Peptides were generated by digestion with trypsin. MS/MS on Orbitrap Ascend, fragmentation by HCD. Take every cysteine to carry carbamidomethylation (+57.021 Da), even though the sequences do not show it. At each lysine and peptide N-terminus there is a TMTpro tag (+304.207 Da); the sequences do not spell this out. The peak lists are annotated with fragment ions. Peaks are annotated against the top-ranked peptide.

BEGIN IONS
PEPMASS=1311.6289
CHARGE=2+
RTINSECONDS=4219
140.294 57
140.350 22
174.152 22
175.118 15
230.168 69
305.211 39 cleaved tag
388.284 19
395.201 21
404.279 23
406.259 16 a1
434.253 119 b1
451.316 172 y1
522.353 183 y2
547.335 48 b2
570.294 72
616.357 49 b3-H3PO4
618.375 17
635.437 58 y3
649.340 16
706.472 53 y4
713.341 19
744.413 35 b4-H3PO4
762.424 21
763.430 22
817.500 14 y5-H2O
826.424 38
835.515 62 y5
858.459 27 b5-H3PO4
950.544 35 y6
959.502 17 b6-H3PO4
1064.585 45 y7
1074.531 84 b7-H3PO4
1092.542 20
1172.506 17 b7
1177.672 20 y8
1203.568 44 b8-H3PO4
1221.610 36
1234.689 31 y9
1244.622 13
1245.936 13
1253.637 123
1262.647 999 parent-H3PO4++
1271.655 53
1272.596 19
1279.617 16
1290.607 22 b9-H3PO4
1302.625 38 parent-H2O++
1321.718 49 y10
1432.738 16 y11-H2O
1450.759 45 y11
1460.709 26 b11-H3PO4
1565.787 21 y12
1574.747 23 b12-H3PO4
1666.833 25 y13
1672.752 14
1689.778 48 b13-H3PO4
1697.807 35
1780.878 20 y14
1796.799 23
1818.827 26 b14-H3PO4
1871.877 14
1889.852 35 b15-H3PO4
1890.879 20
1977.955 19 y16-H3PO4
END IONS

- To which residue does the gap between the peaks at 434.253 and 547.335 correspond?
  Gap: 113.082 | Match: leucine or isoleucine (L/I) | Residue mass: 113.084

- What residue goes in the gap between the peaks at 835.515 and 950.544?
  The residue matching the gap of 115.029 is aspartate (D), residue mass 115.027.

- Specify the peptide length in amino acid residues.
  18 residues in total.

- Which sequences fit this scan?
  ELS(+79.97)QNTDESGLNDEAIAK [98%]